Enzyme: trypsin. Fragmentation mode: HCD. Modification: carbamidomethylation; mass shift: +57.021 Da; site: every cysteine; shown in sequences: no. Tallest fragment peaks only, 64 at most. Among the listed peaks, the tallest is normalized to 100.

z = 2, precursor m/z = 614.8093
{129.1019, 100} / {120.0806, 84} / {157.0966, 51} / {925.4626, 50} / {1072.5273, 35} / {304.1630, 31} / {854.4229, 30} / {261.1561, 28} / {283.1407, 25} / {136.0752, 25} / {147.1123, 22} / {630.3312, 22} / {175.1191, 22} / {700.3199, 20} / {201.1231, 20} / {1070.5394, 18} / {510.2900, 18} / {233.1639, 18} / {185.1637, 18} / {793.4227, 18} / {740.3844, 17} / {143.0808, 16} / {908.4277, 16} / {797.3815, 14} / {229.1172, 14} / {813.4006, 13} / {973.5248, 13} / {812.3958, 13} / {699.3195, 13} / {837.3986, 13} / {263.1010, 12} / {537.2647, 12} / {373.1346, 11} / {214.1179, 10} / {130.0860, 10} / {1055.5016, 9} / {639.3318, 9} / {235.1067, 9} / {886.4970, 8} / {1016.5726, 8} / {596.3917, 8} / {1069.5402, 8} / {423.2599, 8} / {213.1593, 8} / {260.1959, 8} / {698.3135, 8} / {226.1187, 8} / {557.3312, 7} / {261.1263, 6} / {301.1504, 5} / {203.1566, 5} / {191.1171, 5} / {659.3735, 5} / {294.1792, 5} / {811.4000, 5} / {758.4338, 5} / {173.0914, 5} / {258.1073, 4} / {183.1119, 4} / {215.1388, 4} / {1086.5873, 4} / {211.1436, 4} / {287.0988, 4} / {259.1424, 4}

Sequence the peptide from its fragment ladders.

For precursor m/z 614.8093 and charge 2+: neutral mass 1227.604 Da.

Here is the y series, read from the C-terminus and starting from water plus a proton (19.018):
y1 147.1123: +128.0945 = K
y2 260.1959: +113.0836 = L/I
y3 423.2599: +163.0640 = Y
y4 510.2900: +87.0301 = S
y5 639.3318: +129.0418 = E
y6 740.3844: +101.0526 = T
y7 854.4229: +114.0385 = N
y8 925.4626: +71.0397 = A
y9 1072.5273: +147.0647 = F
Last y ion to MH+: 156.08 = a gap that could be R, or G + V

Starting from a proton (1.007), the b series reads from the N-terminus:
b? 157.0966: +156.0893 = a gap that could be R, or G + V
b? 304.1630: +147.0664 = F

The steps fix [gap 156.0893]FANTESYLK, where a mass stands for residues that they leave open. Leu and Ile weigh the same, so both are written L.

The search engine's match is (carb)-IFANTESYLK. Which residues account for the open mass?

(carb)-I accounts for the 156.0893 gap (calc. 156.090).
Whole peptide: calculated 1227.614 Da, measured 1227.604.

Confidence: 99%
Annotated peaks: 147.1123 y1+, 260.1959 y2+, 423.2599 y3+, 510.2900 y4+, 639.3318 y5+, 740.3844 y6+, 854.4229 y7+, 925.4626 y8+, 1072.5273 y9+, 157.0966 b1+, 304.1630 b2+, 130.0860 y1-NH3+, 837.3986 y7-NH3+, 908.4277 y8-NH3+, 1055.5016 y9-NH3+, 129.1019 a1+, 120.0806 immonium F, 136.0752 immonium Y